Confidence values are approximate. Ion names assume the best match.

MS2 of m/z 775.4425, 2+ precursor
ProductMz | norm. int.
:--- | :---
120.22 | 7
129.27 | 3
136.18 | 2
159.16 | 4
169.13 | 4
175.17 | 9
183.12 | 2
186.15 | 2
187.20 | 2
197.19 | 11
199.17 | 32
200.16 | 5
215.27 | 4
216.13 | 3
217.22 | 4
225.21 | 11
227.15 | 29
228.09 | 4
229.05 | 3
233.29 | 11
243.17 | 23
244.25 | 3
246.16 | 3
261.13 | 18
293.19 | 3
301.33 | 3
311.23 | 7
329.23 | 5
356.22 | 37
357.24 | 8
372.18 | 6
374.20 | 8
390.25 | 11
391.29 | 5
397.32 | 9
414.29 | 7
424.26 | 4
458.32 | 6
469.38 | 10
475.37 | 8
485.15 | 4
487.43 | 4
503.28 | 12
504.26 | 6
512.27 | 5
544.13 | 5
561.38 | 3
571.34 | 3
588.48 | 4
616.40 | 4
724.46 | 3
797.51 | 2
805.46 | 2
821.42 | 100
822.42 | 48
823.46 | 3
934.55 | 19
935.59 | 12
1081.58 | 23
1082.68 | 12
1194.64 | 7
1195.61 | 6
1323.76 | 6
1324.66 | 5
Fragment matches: none made
Putative peptide: none found
Measured neutral mass: 1548.870 Da

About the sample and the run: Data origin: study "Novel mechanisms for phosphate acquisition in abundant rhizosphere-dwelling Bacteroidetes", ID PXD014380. The sample was sourced from Flavobacterium sp. 316. The study asks how rhizosphere Flavobacterium acquire phosphorus. The model strain Flavobacterium johnsoniae DSM2064 was grown in triplicate cultures in minimal medium with replete or deplete phosphate, and proteins were analysed by label-free shotgun proteomics. Conditions of this sample: strain: DSM2064 (UW101); treatment: phosphate replete; dose: 1.4 mM KH2PO4; medium: Minimal A medium with glucose. The protein sample was treated with trypsin for digestion. Acquired on Orbitrap Fusion ETD. Expect fragment mass errors of up to 0.5 m/z.